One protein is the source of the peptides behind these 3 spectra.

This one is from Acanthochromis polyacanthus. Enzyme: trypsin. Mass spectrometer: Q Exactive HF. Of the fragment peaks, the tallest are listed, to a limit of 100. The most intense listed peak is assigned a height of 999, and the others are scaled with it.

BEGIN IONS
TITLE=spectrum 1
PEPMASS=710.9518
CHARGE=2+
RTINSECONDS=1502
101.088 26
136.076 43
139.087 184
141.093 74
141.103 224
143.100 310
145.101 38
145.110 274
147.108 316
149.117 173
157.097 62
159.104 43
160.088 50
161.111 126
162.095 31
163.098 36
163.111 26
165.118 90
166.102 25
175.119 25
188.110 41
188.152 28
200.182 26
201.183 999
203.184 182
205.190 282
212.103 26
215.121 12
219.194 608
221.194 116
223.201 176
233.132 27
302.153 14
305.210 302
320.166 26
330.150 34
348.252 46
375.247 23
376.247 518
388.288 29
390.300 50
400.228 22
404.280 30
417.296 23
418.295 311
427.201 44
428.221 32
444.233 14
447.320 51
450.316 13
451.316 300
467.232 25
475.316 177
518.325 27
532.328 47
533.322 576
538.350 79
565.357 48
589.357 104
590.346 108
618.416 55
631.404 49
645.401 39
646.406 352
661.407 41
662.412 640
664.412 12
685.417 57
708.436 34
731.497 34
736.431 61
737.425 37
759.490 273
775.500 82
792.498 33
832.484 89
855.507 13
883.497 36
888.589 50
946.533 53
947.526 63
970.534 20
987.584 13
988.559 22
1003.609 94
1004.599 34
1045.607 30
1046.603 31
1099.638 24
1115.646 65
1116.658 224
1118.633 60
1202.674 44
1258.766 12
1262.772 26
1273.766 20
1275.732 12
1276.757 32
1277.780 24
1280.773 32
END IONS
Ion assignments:
m/z 451.316: y(1)
m/z 565.357: y(2)
m/z 662.412: y(3)
m/z 775.500: y(4)
m/z 888.589: y(5)
m/z 1003.609: y(6)
m/z 418.295: b(1)
m/z 533.322: b(2)
m/z 646.406: b(3)
m/z 759.490: b(4)
m/z 390.300: a(1)
m/z 618.416: a(3)
m/z 731.497: a(4)
m/z 305.210: intact tag
Best match: [iTRAQ8plex]-IDIIPNK[iTRAQ8plex] (0.99)
Likely interfering peptide: [iTRAQ8plex]-AVNFFSK[iTRAQ8plex], 2+, precursor 710.92. Ions: b(2) 475.316, y(2) 538.350, b(3) 589.357, y(3) 685.417, b(4) 736.431, y(4) 832.484, b(5) 883.497, y(5) 946.533

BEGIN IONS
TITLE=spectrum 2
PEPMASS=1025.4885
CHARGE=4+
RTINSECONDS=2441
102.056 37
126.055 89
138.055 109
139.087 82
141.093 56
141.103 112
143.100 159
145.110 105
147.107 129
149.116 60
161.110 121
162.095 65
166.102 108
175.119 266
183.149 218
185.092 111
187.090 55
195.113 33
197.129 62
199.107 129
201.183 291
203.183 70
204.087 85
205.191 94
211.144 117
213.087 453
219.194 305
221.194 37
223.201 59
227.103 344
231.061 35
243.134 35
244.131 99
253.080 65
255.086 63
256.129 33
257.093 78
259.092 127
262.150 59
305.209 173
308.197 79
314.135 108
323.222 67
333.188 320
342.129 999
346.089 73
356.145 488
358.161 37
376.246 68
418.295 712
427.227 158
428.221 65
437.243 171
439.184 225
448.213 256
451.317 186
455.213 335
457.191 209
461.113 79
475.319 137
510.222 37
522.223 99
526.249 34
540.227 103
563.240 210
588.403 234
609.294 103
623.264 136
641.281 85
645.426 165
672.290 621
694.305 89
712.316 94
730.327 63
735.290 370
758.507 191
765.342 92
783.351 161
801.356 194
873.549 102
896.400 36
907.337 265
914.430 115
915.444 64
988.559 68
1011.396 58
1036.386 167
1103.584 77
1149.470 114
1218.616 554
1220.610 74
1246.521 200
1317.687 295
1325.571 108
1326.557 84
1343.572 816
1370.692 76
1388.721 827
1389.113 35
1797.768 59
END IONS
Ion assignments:
m/z 175.119: y(1)
m/z 262.150: y(2)
m/z 333.188: y(3)
m/z 448.213: y(4)
m/z 563.240: y(5)
m/z 735.290: y(7)
m/z 907.337: y(9)
m/z 1036.386: y(10)
m/z 1149.470: y(11)
m/z 1246.521: y(12)
m/z 1343.572: y(13)
m/z 672.290: y(13)++
m/z 1797.768: y(17)
m/z 418.295: b(1)
m/z 475.319: b(2)
m/z 588.403: b(3)
m/z 645.426: b(4)
m/z 758.507: b(5)
m/z 988.559: b(7)
m/z 1103.584: b(8)
m/z 1218.616: b(9)
m/z 1317.687: b(10)
m/z 1388.721: b(11)
m/z 1325.571: y(13)-H2O
m/z 1326.557: y(13)-NH3
m/z 1370.692: b(11)-H2O
m/z 183.149: IP-CO internal
m/z 185.092: PD-CO internal
m/z 195.113: PP internal
m/z 199.107: PE-CO internal
m/z 211.144: IP internal
m/z 213.087: PD internal
m/z 227.103: PE internal
m/z 231.061: DD internal
m/z 243.134: EI internal
m/z 244.131: TAA internal
m/z 259.092: EE internal
m/z 308.197: IPP internal
m/z 342.129: PDE internal
m/z 346.089: DDD internal
m/z 356.145: PEE internal
m/z 358.161: DEI internal
m/z 455.213: IPDE internal
m/z 457.191: PEET internal
m/z 461.113: DDDD internal
m/z 102.056: immonium E
Best match: [iTRAQ8plex]-LGLGIDDDDVAPEETTTAAIPDEIPPLEGDGDDDASR (0.99)

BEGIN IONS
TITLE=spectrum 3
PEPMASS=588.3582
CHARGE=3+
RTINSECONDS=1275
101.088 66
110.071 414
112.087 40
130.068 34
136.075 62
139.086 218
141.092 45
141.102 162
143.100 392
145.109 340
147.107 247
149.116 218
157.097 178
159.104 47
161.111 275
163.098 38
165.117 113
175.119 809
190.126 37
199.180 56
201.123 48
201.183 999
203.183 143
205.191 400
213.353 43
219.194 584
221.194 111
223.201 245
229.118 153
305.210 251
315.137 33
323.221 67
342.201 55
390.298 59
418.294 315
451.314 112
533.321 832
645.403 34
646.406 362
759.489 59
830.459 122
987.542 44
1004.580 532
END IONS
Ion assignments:
m/z 175.119: y(1)
m/z 1004.580: y(6)
m/z 418.294: b(1)
m/z 533.321: b(2)
m/z 646.406: b(3)
m/z 759.489: b(4)
m/z 987.542: y(6)-NH3
m/z 390.298: a(1)
m/z 342.201: DII internal
m/z 830.459: PNK[iTRAQ8plex]AD internal
m/z 112.087: immonium R-NH3
m/z 305.210: intact tag
Best match: [iTRAQ8plex]-IDIIPNK[iTRAQ8plex]ADR (0.99)

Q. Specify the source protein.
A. Heat shock protein 90, alpha (cytosolic), class B member 1 (A0A3Q1F6G4).

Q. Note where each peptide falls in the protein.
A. IDIIPNK (72-78), IDIIPNKADR (72-81), LGLGIDDDDVAPEETTTAAIPDEIPPLEGDGDDDASR (684-720).

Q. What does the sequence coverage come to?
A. They account for 47 of the protein's 725 residues (6%).